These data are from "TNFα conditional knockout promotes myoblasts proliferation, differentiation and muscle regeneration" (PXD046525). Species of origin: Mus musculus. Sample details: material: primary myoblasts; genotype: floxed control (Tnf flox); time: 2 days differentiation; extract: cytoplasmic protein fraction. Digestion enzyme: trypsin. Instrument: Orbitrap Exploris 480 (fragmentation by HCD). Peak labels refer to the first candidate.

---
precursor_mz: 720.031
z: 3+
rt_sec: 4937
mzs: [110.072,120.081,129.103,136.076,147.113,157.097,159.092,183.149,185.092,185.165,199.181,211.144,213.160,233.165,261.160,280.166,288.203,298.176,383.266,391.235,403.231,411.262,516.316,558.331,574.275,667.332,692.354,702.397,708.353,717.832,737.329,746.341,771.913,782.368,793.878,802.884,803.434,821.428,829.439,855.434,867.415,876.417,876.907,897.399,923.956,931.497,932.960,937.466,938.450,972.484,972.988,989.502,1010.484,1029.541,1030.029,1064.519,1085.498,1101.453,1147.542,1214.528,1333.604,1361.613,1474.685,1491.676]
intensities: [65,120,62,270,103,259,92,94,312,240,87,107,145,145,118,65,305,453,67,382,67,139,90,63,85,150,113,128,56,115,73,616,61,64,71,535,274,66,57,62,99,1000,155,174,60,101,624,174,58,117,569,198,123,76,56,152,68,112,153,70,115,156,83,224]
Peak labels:
110.072  imm(H)
136.076  imm(Y)
159.092  imm(W)
288.203  y2
403.231  y3
516.316  y4
702.397  y5
708.353  b6
803.434  y6
821.428  b7
931.497  y7
1064.519  b9
Best candidate: SLSHPWLQDYQTWLDLR
Match probability: 99%
Next best: n/a
PTMs: none; Calculated mass: 2157.0643 Da; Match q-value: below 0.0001; Species: Mus musculus; Measured neutral mass: 2157.071 Da; Order taken from the database: S1-W6, Q8-D9, L16-R17